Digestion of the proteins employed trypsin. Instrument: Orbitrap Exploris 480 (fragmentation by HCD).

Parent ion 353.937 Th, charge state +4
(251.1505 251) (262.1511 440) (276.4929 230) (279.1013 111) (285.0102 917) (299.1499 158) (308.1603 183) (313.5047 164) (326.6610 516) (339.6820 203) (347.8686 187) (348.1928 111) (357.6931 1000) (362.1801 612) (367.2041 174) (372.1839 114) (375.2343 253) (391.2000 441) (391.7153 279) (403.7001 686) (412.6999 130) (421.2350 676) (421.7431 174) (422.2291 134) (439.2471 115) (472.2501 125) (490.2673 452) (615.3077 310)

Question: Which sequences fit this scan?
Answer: RAGHTEATVDLSR - confident, 99%

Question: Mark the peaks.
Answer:
- 262.1511: y_2
- 326.6610: b_6²⁺
- 362.1801: b_7²⁺
- 375.2343: y_3
- 403.7001: b_8-H2O²⁺
- 412.6999: b_8²⁺
- 422.2291: b_4
- 472.2501: y_4-H2O
- 490.2673: y_4

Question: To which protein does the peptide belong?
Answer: 3,4-dihydroxy-2-butanone 4-phosphate synthase (ribBA, Q1D6W6), residues 144 to 156.

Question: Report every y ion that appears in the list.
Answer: y2, y3 and y4.

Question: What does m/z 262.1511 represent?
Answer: The peak at m/z 262.1511 is the ion y_2, which here means the last 2 residues (SR), charge 1+.